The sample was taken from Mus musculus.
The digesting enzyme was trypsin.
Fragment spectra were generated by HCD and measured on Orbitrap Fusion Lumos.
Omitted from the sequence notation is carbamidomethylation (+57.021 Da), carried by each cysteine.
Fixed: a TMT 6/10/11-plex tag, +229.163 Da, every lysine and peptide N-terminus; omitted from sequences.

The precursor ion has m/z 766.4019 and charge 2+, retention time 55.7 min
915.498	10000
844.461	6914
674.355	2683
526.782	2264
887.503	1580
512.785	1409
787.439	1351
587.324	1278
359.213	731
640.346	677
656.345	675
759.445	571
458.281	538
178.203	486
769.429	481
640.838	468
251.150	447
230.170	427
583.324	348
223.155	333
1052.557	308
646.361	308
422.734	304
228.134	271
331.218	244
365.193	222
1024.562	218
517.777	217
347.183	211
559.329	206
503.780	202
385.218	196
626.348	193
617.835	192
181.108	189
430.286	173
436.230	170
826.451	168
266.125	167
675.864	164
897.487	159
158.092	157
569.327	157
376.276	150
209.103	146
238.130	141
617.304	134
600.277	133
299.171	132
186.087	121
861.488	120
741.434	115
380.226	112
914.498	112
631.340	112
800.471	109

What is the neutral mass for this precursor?
The calculation (m/z − 1.00728) × 2 returns 1530.789 Da.

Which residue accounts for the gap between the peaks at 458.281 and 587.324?
The gap comes to 129.043. The residue that fits is glutamate (E), residue mass 129.043.

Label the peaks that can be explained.
617.304 is y5; 359.213 is b1; 458.281 is b2; 587.324 is b3; 674.355 is b4; 787.439 is b5; 844.461 is b6; 915.498 is b7; 1052.557 is b8; 526.782 is b8++; 583.324 is b9++; 640.346 is b10++; 675.864 is b11++; 600.277 is y5-NH3; 656.345 is b4-H2O; 769.429 is b5-H2O; 826.451 is b6-H2O; 897.487 is b7-H2O; 517.777 is b8-H2O++; 631.340 is b10-H2O++; 331.218 is a1; 430.286 is a2; 559.329 is a3; 646.361 is a4; 759.445 is a5; 887.503 is a7; 1024.562 is a8; 158.092 is NA-CO internal; 181.108 is AH-CO internal; 186.087 is NA internal; 209.103 is AH internal; 223.155 is HL-CO internal; 228.134 is LN internal; 251.150 is HL internal; 266.125 is GAH internal; 299.171 is LNA internal; 365.193 is HLN internal; 436.230 is AHLN internal; 230.170 is intact tag

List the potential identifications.
EVESIGAHLNAY
Reliability: 99%
Lower-ranked matches: n/a

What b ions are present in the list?
b1, b2, b3, b4, b5, b6, b7, b8, b9, b10 and b11.

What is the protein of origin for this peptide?
Cytochrome b-c1 complex subunit 1, mitochondrial (Uqcrc1, Q9CZ13), residues 112 to 123.